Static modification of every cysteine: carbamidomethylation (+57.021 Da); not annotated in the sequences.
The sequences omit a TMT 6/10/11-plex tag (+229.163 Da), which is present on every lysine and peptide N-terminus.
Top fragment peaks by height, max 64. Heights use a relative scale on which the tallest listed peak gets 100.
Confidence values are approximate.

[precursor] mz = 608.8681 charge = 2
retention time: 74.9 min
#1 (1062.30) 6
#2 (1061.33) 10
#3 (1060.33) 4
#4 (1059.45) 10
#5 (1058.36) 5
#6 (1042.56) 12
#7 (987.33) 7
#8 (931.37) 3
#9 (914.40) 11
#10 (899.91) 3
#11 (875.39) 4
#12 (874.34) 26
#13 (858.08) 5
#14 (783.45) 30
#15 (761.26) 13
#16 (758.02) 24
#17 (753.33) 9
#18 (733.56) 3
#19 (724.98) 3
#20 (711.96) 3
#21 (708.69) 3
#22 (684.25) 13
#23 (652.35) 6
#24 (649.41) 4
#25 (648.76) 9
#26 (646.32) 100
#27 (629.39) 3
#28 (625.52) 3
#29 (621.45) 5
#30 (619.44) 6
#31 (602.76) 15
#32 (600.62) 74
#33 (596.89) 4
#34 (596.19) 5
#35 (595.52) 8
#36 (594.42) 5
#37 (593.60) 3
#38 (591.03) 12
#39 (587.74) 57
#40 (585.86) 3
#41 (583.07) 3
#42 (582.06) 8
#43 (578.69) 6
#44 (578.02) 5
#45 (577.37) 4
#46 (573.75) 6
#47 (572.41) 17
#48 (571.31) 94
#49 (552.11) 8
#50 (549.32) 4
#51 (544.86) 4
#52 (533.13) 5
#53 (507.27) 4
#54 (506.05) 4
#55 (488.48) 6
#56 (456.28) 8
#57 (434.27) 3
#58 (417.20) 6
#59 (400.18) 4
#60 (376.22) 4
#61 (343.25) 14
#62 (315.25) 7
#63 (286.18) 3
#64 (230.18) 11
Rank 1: IIDIVMQR (high, 99%)
Mods: only the fixed ones; Chemical formula: C51[13C]4H98N13[15N]O14S; Calculated monoisotopic mass: 1215.7212 Da; Explained intensity: 58%; Bond coverage: 7 of 7; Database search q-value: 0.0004; Protein's organism: Mus musculus; Order not shown by the fragments: none
Explained peaks: 646.32 y5, 571.31 b3, 600.62 precursor-NH3++, 783.45 b5, 874.34 y7, 572.41 b3 iso1, 343.25 b1, 684.25 b4, 761.26 y6, 1042.56 b7, 914.40 b6, 456.28 b2, 315.25 a1, 417.20 y3-NH3, 533.13 y4, 875.39 y7 iso1, 286.18 y2-NH3, 434.27 y3

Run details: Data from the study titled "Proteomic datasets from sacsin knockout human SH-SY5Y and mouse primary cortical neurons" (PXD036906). The biological source of the sample is Mus musculus. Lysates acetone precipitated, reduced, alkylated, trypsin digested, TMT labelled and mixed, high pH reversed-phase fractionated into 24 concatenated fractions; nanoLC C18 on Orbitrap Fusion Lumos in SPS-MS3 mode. The proteins were cleaved with trypsin. Fragmentation mode: CID. Fragment masses are of low resolution, good to about 0.5 m/z.